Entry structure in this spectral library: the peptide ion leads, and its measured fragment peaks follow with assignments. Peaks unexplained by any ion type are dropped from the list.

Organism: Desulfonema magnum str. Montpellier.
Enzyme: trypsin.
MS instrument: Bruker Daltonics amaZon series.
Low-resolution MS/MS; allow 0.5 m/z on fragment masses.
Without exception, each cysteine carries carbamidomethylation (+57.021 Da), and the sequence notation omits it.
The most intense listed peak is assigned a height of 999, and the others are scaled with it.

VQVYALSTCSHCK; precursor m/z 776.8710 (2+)
307.01 149 y2, 327.27 151 b3
444.26 153 y3, 462.35 74 a4
531.24 197 y4, 561.37 107 b5
613.73 54 y10 2+, 663.29 540 y11 2+
674.43 72 b6, 691.32 173 y5
767.71 999 precursor-H2O 2+, 792.26 56 y6
861.47 231 y7-H2O, 879.36 779 y7
992.51 436 y8, 1022.42 62 b9
1045.42 106 y9-H2O, 1063.57 95 y9
1064.48 80 y9 iso1, 1226.60 281 y10
1246.78 125 b11, 1247.80 51 b11 iso1
Assignment confidence: 0.99

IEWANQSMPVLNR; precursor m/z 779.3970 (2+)
289.13 44 y2, 429.21 27 b3
500.44 42 b4, 598.43 999 y5
599.37 215 y5 iso1, 614.28 32 b5
658.39 401 y11 2+, 725.37 32 b6-NH3
729.47 77 y6, 816.49 222 y7
829.46 39 b7, 942.51 64 b8-H2O
943.50 309 b8-NH3, 960.50 275 b8
1129.61 61 y10
Assignment confidence: 0.99